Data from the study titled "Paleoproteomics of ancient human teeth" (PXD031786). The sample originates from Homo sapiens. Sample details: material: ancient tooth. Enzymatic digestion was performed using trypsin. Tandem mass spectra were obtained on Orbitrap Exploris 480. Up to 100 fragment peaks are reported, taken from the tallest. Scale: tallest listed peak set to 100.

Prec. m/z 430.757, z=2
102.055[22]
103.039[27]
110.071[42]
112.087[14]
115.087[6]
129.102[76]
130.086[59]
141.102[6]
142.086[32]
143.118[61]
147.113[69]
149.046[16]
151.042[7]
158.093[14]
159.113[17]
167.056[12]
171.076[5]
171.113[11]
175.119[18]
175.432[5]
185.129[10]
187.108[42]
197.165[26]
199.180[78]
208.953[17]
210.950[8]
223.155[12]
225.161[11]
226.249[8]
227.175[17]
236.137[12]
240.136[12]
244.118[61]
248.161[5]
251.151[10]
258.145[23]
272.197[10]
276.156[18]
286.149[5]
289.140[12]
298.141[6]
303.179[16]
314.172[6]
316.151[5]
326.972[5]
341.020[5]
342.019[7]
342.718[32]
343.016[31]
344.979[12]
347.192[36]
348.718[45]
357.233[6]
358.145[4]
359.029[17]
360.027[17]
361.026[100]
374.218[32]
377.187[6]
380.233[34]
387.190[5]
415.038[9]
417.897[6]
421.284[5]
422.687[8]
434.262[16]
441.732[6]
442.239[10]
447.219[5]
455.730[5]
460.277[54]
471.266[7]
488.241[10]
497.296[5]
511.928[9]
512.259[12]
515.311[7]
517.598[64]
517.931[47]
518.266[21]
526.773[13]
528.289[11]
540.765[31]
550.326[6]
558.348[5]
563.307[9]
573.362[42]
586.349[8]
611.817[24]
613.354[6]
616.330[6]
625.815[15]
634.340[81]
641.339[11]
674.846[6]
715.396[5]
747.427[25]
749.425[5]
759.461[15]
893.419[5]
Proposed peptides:
* IIAEK[Carboxymethyl]TK, probability 0.75
What each peak is:
  102.055 E immonium
  129.102 y1-H2O
  130.086 y1-NH3
  147.113 y1
  199.180 a2
  227.175 b2
  248.161 y2
  314.172 int. IAE
  374.218 y6++
  387.190 int. AEK[Carboxymethyl]
  434.262 y3
  563.307 y4
  613.354 b5
  616.330 y5-H2O
  634.340 y5
  747.427 y6